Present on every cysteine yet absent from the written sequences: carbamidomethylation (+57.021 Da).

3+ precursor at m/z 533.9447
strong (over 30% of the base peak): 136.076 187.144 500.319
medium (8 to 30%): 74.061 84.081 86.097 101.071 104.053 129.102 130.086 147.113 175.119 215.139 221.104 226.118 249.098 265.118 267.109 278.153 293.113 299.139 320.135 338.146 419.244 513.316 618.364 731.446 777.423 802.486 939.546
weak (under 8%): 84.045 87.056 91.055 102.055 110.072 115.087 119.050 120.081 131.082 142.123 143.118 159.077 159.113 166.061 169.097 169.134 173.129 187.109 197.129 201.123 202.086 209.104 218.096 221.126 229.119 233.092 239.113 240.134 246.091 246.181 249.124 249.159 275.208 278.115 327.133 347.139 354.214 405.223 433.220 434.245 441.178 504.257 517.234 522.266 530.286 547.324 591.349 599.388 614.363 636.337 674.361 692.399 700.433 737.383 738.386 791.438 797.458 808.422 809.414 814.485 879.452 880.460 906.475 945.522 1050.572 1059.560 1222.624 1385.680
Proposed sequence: TLYYNMNTVPQKK
ID confidence: firm, 99%
Mods: none | Elemental formula: C72H114N18O21S | Precursor mass error: -0.2 ppm | Explained intensity: 59% | Backbone bonds with an ion: 10 of 12 | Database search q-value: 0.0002 | Protein match: Hypoxia up-regulated protein 1 (NEMVEDRAFT_v1g172038, A7SM46) | Protein's organism: Nematostella vectensis | Measured neutral mass: 1598.812 Da | Order taken from the database: T1-L2, P10-Q11
Marked peaks:
- 74.061: y1²⁺
- 84.045: imm. Q-NH3
- 84.081: imm. K-NH3
- 86.097: imm. L/I
- 87.056: imm. N
- 101.071: imm. Q
- 104.053: imm. M
- 129.102: y1-H2O
- 130.086: y1-NH3
- 136.076: imm. Y
- 147.113: y1
- 173.129: int TV-CO
- 187.144: a2
- 197.129: b2-H2O
- 201.123: int TV
- 215.139: b2
- 218.096: int NM-CO
- 226.118: int PQ
- 246.091: int NM
- 275.208: y2
- 278.115: int YN
- 299.139: int YY-CO
- 327.133: int YY
- 347.139: int MNT
- 354.214: int PQK
- 441.178: int YYN
- 500.319: y4
- 530.286: y9²⁺
- 599.388: y5
- 700.433: y6
- 797.458: y7-NH3
- 814.485: y7
- 945.522: y8
- 1059.560: y9
- 1222.624: y10
- 1385.680: y11

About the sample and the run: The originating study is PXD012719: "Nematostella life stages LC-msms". Species sampled: Nematostella vectensis. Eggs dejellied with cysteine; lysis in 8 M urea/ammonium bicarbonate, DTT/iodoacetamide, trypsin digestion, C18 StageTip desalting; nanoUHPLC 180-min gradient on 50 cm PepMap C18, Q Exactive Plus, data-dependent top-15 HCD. The protein sample was treated with trypsin for digestion. Note that fragments of known charge are reported as if singly charged.